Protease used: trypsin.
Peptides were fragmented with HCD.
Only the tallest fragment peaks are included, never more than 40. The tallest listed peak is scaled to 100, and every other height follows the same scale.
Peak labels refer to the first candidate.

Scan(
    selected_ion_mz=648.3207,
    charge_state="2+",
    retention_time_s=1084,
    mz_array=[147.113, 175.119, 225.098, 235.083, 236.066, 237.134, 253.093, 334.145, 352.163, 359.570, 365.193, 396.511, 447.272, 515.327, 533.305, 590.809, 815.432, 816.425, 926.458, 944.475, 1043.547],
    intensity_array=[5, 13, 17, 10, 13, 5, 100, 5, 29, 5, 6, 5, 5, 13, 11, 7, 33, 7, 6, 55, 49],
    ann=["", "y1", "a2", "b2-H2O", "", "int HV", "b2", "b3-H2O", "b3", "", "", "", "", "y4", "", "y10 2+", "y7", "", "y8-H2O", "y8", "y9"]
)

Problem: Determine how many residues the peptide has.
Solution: It has 11 residues.

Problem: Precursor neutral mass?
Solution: From (m/z − 1.00728) × 2 we get 1294.627 Da.

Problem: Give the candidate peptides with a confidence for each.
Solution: DHVEGQDQLVR - high

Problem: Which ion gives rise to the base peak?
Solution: The peak at m/z 253.093 belongs to b2, i.e. the first 2 residues (DH), charge 1+.

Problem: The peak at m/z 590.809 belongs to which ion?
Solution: What appears at m/z 590.809 is y10 2+, namely the last 10 residues (HVEGQDQLVR), charge 2+.